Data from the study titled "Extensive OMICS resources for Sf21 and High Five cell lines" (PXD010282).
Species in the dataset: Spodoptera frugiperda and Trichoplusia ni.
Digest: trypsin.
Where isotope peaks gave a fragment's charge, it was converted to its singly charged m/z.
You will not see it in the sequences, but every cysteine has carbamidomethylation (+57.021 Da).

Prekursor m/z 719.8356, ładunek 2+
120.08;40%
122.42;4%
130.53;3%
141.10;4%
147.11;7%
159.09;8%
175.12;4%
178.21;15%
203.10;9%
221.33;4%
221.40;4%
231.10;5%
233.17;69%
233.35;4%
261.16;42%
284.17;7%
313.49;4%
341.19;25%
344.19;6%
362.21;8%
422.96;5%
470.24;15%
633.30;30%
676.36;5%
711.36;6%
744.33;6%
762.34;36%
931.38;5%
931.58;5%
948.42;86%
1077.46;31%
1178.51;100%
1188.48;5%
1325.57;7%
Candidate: LFTEWEYEGHK, probability 99%
Modified residues: none; Molecular formula: C68H91N15O20; Theoretical neutral mass: 1437.6565 Da; Precursor mass error: +0.1 ppm; Order not fixed by the main ion series: none
Annotated peaks:
m/z 120.08: imm. F
m/z 147.11: y1
m/z 159.09: imm. W
m/z 203.10: int(TE-CO)
m/z 231.10: int(TE)
m/z 233.17: a2
m/z 261.16: b2
m/z 284.17: y2
m/z 341.19: y3
m/z 344.19: b3-H2O
m/z 362.21: b3
m/z 470.24: y4
m/z 633.30: y5
m/z 744.33: y6-H2O
m/z 762.34: y6
m/z 931.38: y7-NH3
m/z 948.42: y7
m/z 1077.46: y8
m/z 1178.51: y9
m/z 1325.57: y10